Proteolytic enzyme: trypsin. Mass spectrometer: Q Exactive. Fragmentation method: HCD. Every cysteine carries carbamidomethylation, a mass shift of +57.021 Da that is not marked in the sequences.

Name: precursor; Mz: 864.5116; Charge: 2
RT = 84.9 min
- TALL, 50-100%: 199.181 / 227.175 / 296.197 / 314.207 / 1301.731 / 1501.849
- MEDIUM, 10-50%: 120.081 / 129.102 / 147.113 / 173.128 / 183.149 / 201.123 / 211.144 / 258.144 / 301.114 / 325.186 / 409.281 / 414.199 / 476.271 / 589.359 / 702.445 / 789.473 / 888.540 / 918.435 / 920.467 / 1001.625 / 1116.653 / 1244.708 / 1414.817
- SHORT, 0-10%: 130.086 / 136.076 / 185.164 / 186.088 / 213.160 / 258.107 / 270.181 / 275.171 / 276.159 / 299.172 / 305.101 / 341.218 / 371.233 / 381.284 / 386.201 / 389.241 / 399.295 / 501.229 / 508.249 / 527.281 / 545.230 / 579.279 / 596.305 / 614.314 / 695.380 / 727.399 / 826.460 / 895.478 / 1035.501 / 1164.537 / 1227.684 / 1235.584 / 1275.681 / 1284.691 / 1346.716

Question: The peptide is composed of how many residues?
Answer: Residues: 16.

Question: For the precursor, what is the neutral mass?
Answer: (m/z − 1.00728) × 2 = 1727.009 Da.

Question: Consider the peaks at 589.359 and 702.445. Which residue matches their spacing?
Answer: The spacing of 113.086 matches leucine or isoleucine (L/I), whose residue mass is 113.084.

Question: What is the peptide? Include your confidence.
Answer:
1) IISIGQDIVSLLSLEK - 99%

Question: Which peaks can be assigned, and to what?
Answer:
- 129.102: y(1)-H2O
- 130.086: y(1)-NH3
- 147.113: y(1)
- 173.128: int(IS-CO)
- 185.164: int(IV-CO)
- 186.088: int(GQ)
- 199.181: a(2)
- 201.123: int(IS)
- 213.160: int(IV)
- 227.175: b(2)
- 258.144: y(2)-H2O
- 276.159: y(2)
- 296.197: b(3)-H2O
- 299.172: int(IGQ)
- 301.114: int(GQD)
- 314.207: b(3)
- 371.233: y(3)-H2O
- 386.201: int(SIGQ)
- 389.241: y(3)
- 409.281: b(4)-H2O
- 414.199: int(IGQD)
- 476.271: y(4)
- 589.359: y(5)
- 702.445: y(6)
- 727.399: b(7)
- 789.473: y(7)
- 888.540: y(8)
- 1001.625: y(9)
- 1116.653: y(10)
- 1227.684: y(11)-NH3
- 1244.708: y(11)
- 1301.731: y(12)
- 1414.817: y(13)
- 1501.849: y(14)

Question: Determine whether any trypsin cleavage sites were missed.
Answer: No missed sites.

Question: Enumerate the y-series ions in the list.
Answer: y1, y2, y3, y4, y5, y6, y7, y8, y9, y10, y11, y12, y13 and y14.

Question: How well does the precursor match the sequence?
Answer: The calculated value is m/z 864.5113, and the resulting error is +0.3 ppm.

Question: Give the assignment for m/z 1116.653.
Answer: What appears at m/z 1116.653 is y(10), namely the last 10 residues (DIVSLLSLEK), charge 1+.